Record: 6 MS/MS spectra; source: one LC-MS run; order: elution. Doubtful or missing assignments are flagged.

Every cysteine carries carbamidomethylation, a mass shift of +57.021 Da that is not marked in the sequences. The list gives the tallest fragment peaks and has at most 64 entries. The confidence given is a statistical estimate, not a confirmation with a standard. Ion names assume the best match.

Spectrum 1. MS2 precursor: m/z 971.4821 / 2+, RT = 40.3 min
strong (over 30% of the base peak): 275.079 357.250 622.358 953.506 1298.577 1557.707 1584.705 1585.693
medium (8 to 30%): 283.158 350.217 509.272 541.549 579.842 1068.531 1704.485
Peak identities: -
Assignment: no peptide assigned

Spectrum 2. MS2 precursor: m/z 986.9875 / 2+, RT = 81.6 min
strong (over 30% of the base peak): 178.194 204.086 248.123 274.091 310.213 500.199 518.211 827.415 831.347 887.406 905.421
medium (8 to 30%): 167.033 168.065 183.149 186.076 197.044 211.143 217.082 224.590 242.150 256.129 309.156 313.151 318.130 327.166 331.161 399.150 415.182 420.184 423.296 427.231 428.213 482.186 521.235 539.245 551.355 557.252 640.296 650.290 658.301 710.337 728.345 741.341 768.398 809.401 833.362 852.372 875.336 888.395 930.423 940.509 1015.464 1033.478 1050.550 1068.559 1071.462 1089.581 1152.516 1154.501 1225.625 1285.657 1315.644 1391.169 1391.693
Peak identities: -
Assignment: none found

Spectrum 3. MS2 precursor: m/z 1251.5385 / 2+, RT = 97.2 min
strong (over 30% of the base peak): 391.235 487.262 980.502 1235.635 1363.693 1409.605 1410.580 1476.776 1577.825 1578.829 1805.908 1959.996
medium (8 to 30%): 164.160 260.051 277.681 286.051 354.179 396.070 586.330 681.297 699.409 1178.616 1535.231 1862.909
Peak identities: 391.235: y3, 1409.605: y12
Assignment: LPQQSYNFDPDTCDESVDPFK, probability 0.55
Another precursor seems to contribute: VLGCNPGPMTLQGTNTYLVGTGPR/2 at m/z 1252.12, with 487.262: y5, 586.330: y6, 1178.616: y11, 1235.635: y12, 1363.693: y13, 1476.776: y14, 1577.825: y15, 1959.996: y19

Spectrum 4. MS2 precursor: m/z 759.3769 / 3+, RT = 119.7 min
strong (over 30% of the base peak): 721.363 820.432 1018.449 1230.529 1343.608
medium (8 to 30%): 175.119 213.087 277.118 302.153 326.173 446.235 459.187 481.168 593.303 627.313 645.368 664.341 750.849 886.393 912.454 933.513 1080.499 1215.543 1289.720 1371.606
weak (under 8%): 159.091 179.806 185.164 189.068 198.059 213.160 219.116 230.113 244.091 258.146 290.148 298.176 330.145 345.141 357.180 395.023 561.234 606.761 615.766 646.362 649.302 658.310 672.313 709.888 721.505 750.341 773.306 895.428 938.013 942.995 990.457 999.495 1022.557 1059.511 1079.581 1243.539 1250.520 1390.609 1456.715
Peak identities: -
Assignment: unknown

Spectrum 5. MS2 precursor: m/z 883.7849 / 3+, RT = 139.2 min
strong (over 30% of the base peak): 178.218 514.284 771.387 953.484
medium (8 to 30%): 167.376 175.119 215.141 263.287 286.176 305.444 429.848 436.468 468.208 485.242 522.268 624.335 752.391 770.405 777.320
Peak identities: -
Assignment: unassigned

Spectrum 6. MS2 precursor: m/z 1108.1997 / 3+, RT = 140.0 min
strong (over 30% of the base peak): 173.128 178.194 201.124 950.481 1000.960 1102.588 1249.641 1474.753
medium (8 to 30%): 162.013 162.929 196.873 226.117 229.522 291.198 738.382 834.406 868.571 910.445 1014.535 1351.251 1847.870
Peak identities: -
Assignment: unknown

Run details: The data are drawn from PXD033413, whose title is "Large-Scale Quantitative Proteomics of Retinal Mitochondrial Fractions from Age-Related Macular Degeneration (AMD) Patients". Species of origin: Homo sapiens. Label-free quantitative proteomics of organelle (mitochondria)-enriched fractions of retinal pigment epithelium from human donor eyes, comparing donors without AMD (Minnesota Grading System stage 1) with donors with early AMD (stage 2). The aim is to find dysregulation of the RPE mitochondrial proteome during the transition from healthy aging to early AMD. Conditions of this sample: material: retinal pigment epithelium, organelle-enriched fraction; clinical group: early AMD (Minnesota Grading System stage 2). Proteolytic enzyme: trypsin. These spectra were measured on Orbitrap Fusion Lumos.